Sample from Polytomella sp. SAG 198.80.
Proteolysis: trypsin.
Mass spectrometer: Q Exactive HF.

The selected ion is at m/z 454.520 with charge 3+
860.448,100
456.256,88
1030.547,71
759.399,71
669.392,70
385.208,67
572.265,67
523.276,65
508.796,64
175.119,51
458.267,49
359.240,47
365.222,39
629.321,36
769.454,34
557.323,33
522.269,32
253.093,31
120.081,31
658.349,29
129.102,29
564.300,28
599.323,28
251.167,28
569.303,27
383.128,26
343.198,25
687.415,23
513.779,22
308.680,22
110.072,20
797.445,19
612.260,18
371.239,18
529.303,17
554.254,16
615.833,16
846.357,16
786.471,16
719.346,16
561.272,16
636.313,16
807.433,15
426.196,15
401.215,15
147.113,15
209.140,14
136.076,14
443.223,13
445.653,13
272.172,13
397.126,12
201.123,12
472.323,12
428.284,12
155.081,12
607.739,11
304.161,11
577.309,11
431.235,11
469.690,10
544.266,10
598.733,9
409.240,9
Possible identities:
1) FNYSGGEPAPER with a calcium ion in place of two protons (+37.947 Da) (unlocalised) (weak)
Measured neutral mass: 1360.538 Da
Annotation:
860.448,100 unknown
456.256,88 unknown
1030.547,71 unknown
759.399,71 unknown
669.392,70 unknown
385.208,67 unknown
572.265,67 unknown
523.276,65 unknown
508.796,64 unknown
175.119,51 y1
458.267,49 unknown
359.240,47 unknown
365.222,39 unknown
629.321,36 unknown
769.454,34 unknown
557.323,33 unknown
522.269,32 unknown
253.093,31 unknown
120.081,31 imm F
658.349,29 unknown
129.102,29 unknown
564.300,28 unknown
599.323,28 unknown
251.167,28 unknown
569.303,27 y5
383.128,26 unknown
343.198,25 unknown
687.415,23 unknown
513.779,22 unknown
308.680,22 unknown
110.072,20 unknown
797.445,19 unknown
612.260,18 unknown
371.239,18 unknown
529.303,17 unknown
554.254,16 unknown
615.833,16 unknown
846.357,16 unknown
786.471,16 unknown
719.346,16 unknown
561.272,16 unknown
636.313,16 unknown
807.433,15 unknown
426.196,15 unknown
401.215,15 y3
147.113,15 unknown
209.140,14 unknown
136.076,14 imm Y
443.223,13 unknown
445.653,13 unknown
272.172,13 unknown
397.126,12 unknown
201.123,12 unknown
472.323,12 unknown
428.284,12 unknown
155.081,12 unknown
607.739,11 y11^2
304.161,11 y2
577.309,11 unknown
431.235,11 unknown
469.690,10 unknown
544.266,10 unknown
598.733,9 y11-18^2
409.240,9 unknown